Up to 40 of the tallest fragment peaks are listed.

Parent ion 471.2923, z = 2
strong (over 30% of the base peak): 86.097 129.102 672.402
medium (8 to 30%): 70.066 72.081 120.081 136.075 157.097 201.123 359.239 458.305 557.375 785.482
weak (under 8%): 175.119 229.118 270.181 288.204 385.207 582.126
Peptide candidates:
#1 GVLDVVAIR	0.99
Modified residues: none
Mass error: -0.6 ppm
Bonds covered: 7 of 8
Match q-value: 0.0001
Annotation: 72.081 is imm V, 86.097 is imm L/I, 129.102 is a_2, 157.097 is b_2, 175.119 is y_1, 201.123 is internal LD-CO, 229.118 is internal LD, 270.181 is b_3, 288.204 is y_2, 359.239 is y_3, 385.207 is b_4, 458.305 is y_4, 557.375 is y_5, 672.402 is y_6, 785.482 is y_7

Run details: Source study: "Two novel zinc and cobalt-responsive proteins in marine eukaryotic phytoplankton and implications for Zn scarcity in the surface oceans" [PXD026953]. Recorded for this sample: organism: Thalassiosira pseudonana; strain: CCMP1335; material: whole cells; treatment: zinc added (no cobalt); time: log phase; medium: EDTA-buffered trace metal seawater medium. Enzyme used for proteolysis: trypsin. The instrument used was Q Exactive.